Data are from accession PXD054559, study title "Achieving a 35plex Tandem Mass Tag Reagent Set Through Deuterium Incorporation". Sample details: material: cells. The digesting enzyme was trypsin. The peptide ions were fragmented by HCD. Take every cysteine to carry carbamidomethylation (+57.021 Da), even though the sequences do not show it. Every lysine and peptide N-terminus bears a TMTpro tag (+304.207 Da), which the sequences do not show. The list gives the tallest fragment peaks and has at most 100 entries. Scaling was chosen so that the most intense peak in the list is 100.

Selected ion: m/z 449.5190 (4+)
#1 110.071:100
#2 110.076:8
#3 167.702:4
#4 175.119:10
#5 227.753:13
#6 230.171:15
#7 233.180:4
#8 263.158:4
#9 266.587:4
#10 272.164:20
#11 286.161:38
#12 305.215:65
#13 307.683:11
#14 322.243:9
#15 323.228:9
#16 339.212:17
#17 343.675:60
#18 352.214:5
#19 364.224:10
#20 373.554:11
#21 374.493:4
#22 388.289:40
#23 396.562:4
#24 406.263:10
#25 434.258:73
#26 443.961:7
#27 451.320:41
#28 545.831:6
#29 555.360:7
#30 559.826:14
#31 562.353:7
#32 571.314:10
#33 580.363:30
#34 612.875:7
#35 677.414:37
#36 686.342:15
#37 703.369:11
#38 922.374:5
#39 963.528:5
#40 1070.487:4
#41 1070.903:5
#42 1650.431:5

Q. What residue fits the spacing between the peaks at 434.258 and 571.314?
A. The two peaks differ by 137.056; this matches histidine (H), residue mass 137.059.

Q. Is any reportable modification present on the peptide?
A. No modification to report.

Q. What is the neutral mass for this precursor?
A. That works out to 1794.047 Da: (m/z − 1.00728) × 4.

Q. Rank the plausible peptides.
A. EHDKPEK
Estimated confidence: very strong

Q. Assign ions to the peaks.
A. 110.07 imm H | 434.26 b1 | 305.22 intact tag | 343.68 b3^2+ | 451.32 y1 | 286.16 b2^2+ | 677.41 y3 | 580.36 y2 | 339.21 y3^2+ | 686.34 b3 | 559.83 b4^2+ | 373.55 b4^3+ | 406.26 a1 | 571.31 b2 | 555.36 y4^2+ | 562.35 y2-18 | 612.88 y5^2+